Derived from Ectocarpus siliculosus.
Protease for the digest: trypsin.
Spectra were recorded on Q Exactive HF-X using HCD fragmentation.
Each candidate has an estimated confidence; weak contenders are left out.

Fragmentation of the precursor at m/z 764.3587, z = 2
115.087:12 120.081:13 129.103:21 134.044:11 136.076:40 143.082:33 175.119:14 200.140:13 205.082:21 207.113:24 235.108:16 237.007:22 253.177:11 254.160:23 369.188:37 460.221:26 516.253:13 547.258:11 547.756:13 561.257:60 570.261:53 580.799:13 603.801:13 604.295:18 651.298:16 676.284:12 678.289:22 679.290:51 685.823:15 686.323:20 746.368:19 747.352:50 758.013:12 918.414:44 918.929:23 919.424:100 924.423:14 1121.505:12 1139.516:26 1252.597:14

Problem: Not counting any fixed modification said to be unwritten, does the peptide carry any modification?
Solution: Yes. Present: oxidation on M8.

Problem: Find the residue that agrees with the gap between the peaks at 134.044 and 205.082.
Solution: Observed 71.038, residue mass 71.037, matched to alanine (A).

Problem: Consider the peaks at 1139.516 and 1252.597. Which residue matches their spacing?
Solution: Between the peaks lies a gap of 113.081, matching leucine or isoleucine (L/I), for which the residue mass is 113.084.

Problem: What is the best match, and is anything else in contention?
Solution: AYSLRDAM(+15.99)NTLAAD (very strong)

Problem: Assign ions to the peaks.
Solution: 561.257 is b10-18(2+), 570.261 is b10(2+), 136.076 is Imm-Y, 1139.516 is b10, 207.113 is a2, 205.082 is y2, 604.295 is y6, 235.108 is b2, 924.423 is b8, 1252.597 is b11, 547.756 is y10(2+) isotope, 603.801 is y11(2+), 1121.505 is b10-18, 134.044 is y1, 547.258 is y10(2+)

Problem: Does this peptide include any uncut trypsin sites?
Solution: 1 in total, after R5.

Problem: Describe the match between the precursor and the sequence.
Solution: The calculated m/z comes out at 764.3590, for an error of -0.4 ppm.

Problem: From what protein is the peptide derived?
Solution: Extrinsic protein in photosystem II (Esi_0099_0089, D8LUC2), residues 152 to 165.